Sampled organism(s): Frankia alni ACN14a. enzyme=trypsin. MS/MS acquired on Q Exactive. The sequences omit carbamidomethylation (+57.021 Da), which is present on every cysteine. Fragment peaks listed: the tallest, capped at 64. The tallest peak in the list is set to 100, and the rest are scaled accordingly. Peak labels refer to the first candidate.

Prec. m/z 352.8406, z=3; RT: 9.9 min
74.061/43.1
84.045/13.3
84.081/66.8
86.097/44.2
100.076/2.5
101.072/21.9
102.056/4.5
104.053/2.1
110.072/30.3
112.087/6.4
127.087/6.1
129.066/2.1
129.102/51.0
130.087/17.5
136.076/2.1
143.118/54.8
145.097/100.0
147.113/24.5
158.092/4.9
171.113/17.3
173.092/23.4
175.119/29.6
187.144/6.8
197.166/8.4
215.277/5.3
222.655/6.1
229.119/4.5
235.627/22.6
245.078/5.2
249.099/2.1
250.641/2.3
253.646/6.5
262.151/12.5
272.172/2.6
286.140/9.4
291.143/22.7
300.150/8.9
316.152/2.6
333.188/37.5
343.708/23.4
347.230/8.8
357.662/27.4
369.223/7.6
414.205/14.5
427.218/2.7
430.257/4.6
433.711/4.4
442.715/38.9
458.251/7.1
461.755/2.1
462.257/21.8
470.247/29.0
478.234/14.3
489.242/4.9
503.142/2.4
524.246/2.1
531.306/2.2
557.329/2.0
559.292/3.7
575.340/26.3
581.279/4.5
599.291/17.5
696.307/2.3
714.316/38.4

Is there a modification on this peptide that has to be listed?
No modifications to list.

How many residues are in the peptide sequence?
Residues: 10.

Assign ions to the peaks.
{"a1": 74.061, "imm. E-18": 84.045, "imm. L/I": 86.097, "AG-28 internal": 101.072, "imm. E": 102.056, "imm. H": 110.072, "imm. R-17": 112.087, "AG internal": 129.066, "GL-28 internal": 143.118, "a2": 145.097, "y1-17": 158.092, "GL internal": 171.113, "b2": 173.092, "y1": 175.119, "LD internal": 229.119, "y4(2+)": 235.627, "DE internal": 245.078, "y2": 262.151, "GLD internal": 286.140, "y5-18(2+)": 291.143, "y5(2+)": 300.150, "y3": 333.188, "y6(2+)": 357.662, "y7(2+)": 414.205, "y8-18(2+)": 433.711, "y8(2+)": 442.715, "y4": 470.247, "y9(2+)": 478.234, "y5-18": 581.279, "y5": 599.291, "y6-18": 696.307, "y6": 714.316}

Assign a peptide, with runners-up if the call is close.
#1 TAGLDEHASR - near certain, 99%

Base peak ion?
Ion: a2. m/z: 145.097. Corresponds to the first 2 residues (TA), charge 1+, minus CO.